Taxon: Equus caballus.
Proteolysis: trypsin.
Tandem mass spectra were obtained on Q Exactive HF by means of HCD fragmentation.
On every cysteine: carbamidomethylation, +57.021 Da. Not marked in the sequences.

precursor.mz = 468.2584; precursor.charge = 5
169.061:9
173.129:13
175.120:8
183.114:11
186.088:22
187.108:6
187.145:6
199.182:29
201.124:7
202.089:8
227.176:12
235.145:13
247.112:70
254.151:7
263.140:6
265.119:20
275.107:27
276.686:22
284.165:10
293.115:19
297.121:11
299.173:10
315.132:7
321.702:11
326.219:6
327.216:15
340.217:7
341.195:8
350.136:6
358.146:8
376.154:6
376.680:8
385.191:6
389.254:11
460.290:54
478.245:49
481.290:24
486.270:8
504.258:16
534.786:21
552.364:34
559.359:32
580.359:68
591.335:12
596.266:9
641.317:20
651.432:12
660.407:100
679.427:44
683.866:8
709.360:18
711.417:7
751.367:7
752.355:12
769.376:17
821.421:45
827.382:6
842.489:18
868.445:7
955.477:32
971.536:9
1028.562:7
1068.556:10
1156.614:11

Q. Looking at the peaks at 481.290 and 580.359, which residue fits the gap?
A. They sit 99.069 apart, and that matches valine (V) (residue mass 99.068).

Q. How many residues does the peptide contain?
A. 21 residues.

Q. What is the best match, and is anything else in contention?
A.
  GLRPGVVYEGQLISVQHYGHK | 99%

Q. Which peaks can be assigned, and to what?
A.
  341.195 y3+
  504.258 y4+
  641.317 y5+
  769.376 y6+
  385.191 y6++
  868.445 y7+
  955.477 y8+
  478.245 y8++
  1068.556 y9+
  534.786 y9++
  683.866 y12++
  327.216 b3+
  481.290 b5+
  580.359 b6+
  679.427 b7+
  340.217 b7++
  842.489 b8+
  971.536 b9+
  486.270 b9++
  1028.562 b10+
  1156.614 b11+
  752.355 y6-NH3+
  376.680 y6-NH3++
  552.364 a6+
  651.432 a7+
  254.151 int. PGV
  297.121 int. EGQ-H2O
  299.173 int. GQL
  315.132 int. EGQ
  350.136 int. YEG

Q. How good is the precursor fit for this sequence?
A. From the calculated m/z, 468.2551, an error of +7.1 ppm follows.

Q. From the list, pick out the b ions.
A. b3, b5, b6, b7, b8, b9, b10 and b11.

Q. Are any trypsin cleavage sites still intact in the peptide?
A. No missed cleavages.